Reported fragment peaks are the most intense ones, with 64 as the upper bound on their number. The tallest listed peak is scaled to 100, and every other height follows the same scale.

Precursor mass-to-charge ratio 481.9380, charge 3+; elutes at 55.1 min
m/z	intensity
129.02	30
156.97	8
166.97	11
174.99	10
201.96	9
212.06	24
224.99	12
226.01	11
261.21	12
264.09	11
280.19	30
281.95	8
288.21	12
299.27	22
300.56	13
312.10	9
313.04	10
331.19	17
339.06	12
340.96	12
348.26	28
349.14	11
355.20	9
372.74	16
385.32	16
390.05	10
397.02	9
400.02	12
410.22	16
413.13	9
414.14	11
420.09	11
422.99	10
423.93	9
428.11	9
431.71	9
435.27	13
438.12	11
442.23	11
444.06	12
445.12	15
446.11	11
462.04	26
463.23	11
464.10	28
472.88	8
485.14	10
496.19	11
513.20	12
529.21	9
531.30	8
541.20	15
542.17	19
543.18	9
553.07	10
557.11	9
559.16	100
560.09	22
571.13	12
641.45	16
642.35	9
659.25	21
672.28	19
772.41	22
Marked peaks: y2 at 261.21, y3 at 348.26, y4 at 462.04, y5 at 559.16, y5^2 at 280.19, y6 at 672.28, b3 at 331.19, b6 at 659.25, b7 at 772.41, b3-H2O at 313.04, b4 or y4-H2O at 444.06, y5 isotope at 560.09
Possible identities:
- MKALQSLIPNSNK 0.99
Formula: C62H110N18O19S; Mass error: +0.4 ppm; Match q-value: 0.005; Precursor neutral mass: 1442.792 Da

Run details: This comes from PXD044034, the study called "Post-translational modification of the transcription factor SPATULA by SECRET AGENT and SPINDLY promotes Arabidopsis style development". Organism: Arabidopsis thaliana. GFP-Trap immunoprecipitation of SPT–sYFP from inflorescence buds, SDS-PAGE, in-gel trypsin digestion; nanoLC-MS/MS on C18 (HSS T3) with Orbitrap Eclipse/Fusion, positive mode, DDA with HCD MS2 in ion trap. Conditions of this sample: material: inflorescence. Digestion: trypsin. The data were collected using HCD fragmentation. Fragments were measured at unit resolution, so match them within 0.5 m/z.